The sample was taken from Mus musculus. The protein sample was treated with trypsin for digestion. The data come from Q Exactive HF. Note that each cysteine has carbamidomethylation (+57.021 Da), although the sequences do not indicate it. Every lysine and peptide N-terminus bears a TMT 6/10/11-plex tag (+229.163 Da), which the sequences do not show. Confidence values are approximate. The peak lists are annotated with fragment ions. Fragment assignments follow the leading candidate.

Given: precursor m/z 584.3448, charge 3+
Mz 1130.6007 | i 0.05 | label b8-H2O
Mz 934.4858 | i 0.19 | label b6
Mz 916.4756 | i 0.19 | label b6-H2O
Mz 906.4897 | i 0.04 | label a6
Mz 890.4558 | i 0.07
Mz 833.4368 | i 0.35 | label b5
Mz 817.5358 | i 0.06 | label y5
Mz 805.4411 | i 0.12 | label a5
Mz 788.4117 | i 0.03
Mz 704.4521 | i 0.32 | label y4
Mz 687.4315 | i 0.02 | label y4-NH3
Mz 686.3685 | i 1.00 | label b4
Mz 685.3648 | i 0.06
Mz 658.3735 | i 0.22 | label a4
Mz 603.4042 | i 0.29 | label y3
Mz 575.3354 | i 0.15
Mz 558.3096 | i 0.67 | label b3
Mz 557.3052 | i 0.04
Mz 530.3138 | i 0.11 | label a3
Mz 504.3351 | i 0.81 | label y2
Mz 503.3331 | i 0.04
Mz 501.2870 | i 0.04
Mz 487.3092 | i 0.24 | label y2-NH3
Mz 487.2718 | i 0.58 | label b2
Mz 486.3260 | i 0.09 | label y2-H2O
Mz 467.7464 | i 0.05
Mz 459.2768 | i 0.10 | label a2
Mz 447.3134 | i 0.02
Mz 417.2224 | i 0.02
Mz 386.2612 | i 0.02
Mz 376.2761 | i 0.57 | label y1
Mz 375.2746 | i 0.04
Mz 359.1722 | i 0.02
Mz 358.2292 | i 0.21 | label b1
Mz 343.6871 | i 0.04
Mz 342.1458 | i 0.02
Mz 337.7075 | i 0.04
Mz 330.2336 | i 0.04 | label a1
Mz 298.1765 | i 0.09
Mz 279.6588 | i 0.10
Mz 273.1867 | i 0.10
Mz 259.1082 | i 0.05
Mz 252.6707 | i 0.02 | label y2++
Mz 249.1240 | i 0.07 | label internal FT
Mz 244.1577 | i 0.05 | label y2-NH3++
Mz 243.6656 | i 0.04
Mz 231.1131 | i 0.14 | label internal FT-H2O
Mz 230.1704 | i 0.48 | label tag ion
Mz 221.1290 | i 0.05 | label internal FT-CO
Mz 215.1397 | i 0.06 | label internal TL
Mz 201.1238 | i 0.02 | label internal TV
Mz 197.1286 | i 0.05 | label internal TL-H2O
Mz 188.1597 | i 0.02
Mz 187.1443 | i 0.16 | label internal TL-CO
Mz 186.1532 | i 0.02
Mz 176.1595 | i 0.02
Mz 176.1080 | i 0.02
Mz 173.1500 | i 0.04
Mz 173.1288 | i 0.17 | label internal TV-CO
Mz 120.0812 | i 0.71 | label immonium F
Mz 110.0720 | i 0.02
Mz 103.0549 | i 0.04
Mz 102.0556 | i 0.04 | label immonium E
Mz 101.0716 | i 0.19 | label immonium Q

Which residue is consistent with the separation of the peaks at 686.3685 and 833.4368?
A gap of 147.0683 fits phenylalanine (F), residue mass 147.0684.

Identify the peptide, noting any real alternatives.
1. QEAQFTLTVQK - 0.99

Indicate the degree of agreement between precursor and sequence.
The m/z calculates to 584.3416, so the error is +5.4 ppm.